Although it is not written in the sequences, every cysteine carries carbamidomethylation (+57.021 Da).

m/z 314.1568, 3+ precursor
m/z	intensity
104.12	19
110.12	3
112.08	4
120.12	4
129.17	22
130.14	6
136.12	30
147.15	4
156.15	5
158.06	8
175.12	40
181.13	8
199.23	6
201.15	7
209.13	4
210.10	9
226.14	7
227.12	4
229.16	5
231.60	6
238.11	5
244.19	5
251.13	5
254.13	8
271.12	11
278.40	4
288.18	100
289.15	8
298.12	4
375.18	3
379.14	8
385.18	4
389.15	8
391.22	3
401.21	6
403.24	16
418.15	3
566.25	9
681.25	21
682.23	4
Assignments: 175.12 (y1); 288.18 (y2); 403.24 (y3); 566.25 (y4); 681.25 (y5); 375.18 (b3); 158.06 (y1-NH3); 271.12 (y2-NH3); 385.18 (y3-H2O); 104.12 (imm M); 136.12 (imm Y); 682.23 (y5 M+1)
Rank 1: MKDYDLR - 0.98
Calculated mass: 939.4484 Da
Mass error: +0.2 ppm
Intensity explained: 61%
Bonds covered: 5 of 6
From protein: Nebulin (NEB, P20929)
Position in protein: 3982-3988
Taxon: Homo sapiens
Measured neutral mass: 939.449 Da
Order taken from the database: M1-K2

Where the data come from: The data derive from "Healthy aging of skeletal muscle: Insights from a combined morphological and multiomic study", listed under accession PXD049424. The sample was sourced from Homo sapiens. Protease for the digest: trypsin. Tandem mass spectra were obtained on Orbitrap Fusion Lumos by means of HCD fragmentation. Fragment m/z values are accurate only to about 0.5.